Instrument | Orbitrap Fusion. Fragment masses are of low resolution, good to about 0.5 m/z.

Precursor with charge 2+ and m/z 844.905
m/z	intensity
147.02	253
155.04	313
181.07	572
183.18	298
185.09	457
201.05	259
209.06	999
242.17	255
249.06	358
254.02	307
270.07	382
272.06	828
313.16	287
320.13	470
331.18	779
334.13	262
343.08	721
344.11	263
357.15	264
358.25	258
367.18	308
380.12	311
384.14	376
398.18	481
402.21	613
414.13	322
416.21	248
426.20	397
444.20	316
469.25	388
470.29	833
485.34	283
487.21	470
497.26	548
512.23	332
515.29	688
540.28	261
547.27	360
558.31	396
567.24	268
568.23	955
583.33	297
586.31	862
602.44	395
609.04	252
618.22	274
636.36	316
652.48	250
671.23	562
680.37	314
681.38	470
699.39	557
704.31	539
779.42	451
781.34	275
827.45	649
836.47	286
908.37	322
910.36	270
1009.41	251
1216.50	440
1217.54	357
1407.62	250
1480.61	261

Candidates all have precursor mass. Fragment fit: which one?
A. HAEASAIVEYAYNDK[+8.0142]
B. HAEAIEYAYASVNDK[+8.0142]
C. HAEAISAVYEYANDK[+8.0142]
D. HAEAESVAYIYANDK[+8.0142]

The peptide is HAEASAIVEYAYNDK[+8.0142] (A). Counting the matched b and y ions gives 14 for A, 6 for B, 12 for C and 7 for D.

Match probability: 99%
Fragment matches: 155.04 -> y1, 181.07 -> a2, 209.06 -> b2, 270.07 -> y2, 320.13 -> b3-H2O, 384.14 -> y3, 547.27 -> y4, 567.24 -> b6, 618.22 -> y5, 680.37 -> b7, 779.42 -> b8, 781.34 -> y6, 908.37 -> b9, 910.36 -> y7, 1009.41 -> y8, 1480.61 -> y13